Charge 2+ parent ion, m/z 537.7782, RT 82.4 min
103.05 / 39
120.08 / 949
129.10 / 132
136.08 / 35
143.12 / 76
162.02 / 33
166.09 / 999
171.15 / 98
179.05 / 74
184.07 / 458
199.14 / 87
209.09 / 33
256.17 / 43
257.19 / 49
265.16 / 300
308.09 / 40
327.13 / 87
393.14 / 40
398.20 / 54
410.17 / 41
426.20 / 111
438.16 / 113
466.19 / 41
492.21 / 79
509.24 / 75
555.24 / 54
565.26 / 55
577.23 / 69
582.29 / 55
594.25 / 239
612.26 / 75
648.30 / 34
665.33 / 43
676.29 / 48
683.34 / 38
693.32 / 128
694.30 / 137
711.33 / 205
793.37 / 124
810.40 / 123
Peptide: EPDNVGVVVF
Confidence: 0.99
Modifications: none; Chemical formula: C49H75N11O16; Monoisotopic mass: 1073.5393 Da; Precursor mass error: +2.3 ppm; Explained intensity: 73%; Cleavages seen: 5 of 9; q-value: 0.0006; Protein match: ATP synthase F(1) complex subunit alpha, mitochondrial (Atp5f1a, Q03265); Residues: 110-119; Taxon: Mus musculus
Matched peaks: 120.08 -> immonium F; 166.09 -> y1; 171.15 -> VV-CO internal; 199.14 -> VV internal; 209.09 -> b2-H2O; 256.17 -> VGV internal; 265.16 -> y2; 327.13 -> PDN internal; 426.20 -> PDNV internal; 438.16 -> b4-H2O; 555.24 -> b5; 582.29 -> PDNVGV internal; 594.25 -> b6-H2O; 612.26 -> b6; 683.34 -> a7; 693.32 -> b7-H2O; 694.30 -> b7-NH3; 711.33 -> b7; 793.37 -> b8-NH3; 810.40 -> b8

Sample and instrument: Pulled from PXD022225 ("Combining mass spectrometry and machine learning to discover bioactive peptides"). Sample: Mus musculus. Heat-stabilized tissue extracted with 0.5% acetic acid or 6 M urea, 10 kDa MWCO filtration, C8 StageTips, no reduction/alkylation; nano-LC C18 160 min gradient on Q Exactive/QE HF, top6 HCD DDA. Enzyme field: none; sample not digested. Fragmentation technique: HCD.